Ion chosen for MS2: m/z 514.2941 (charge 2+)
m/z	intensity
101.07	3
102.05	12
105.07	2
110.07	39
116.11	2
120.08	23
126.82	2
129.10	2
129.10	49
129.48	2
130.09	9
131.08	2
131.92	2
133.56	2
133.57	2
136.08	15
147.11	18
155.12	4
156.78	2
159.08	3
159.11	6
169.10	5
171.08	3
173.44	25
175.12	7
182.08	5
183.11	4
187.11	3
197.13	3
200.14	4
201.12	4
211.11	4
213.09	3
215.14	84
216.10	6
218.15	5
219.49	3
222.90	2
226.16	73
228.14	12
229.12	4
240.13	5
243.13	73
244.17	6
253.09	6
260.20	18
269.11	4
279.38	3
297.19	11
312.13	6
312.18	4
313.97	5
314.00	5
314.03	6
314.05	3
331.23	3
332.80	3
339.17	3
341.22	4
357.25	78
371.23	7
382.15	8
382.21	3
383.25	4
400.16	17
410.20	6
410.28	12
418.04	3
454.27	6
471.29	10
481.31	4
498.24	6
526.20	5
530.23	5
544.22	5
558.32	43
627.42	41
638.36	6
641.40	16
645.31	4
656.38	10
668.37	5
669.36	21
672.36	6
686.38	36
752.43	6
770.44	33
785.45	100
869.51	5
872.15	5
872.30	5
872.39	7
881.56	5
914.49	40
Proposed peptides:
#1 LEVQSNPKI, 0.99
Chemical formula: C45H78N12O15; Calculated monoisotopic mass: 1026.5710 Da; Mass error: +2.6 ppm; Share of listed intensity explained: 53%; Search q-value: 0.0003
Peak identities:
y7: 785.45
a2: 215.14
y3: 357.25
int PK: 226.16
b2: 243.13
y5: 558.32
y8: 914.49
y6: 686.38
y6-NH3: 669.36
y2: 260.20
int VQ: 228.14
Imm-E: 102.05
y4: 471.29
int QS: 216.10
y4-NH3: 454.27
y6-H2O: 668.37
int EV-CO: 201.12
int EV: 229.12
int EV-H2O: 211.11
int VQ-CO: 200.14
Imm-Q: 101.07

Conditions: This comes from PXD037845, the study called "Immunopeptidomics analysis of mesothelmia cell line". Sample: Homo sapiens. Cryomilled cells lysed in IGEPAL buffer; HLA-I complexes captured with W6/32 antibody, eluted with 10% acetic acid, RP-HPLC fractionated into 48 fractions concatenated to 10; nanoLC C18 Orbitrap Fusion DDA, HCD, no enzyme. Prep note: protease digestion skipped. The instrument in this experiment was Orbitrap Fusion.